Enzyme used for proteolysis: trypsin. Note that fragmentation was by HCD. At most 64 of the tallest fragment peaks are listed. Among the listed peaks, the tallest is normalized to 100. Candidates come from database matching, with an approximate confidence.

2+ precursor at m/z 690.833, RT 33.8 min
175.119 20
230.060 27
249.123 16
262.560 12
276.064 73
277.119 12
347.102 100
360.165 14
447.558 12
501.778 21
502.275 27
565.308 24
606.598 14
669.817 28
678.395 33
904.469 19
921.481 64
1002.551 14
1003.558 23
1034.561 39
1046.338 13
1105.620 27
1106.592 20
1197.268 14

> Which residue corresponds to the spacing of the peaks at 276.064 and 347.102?
A gap of 71.038 fits alanine (A), residue mass 71.037.

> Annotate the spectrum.
y1 +R = 175.119, y4 +NLY = 565.308, y5 +L = 678.395, y7 +NE = 921.481, y8 +L = 1034.561, b2 +C[+57.0215]D = 276.064, b3 +A = 347.102

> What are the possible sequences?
{"C[+57.0215]DALNELNLYR": 0.99}

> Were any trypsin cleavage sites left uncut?
Count: 0.

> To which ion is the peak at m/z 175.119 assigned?
m/z 175.119 corresponds to y1, i.e. the last residue (R), charge 1+.

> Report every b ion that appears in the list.
b2 and b3.

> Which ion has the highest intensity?
m/z 347.102 = b3; the first 3 residues (CDA), charge 1+.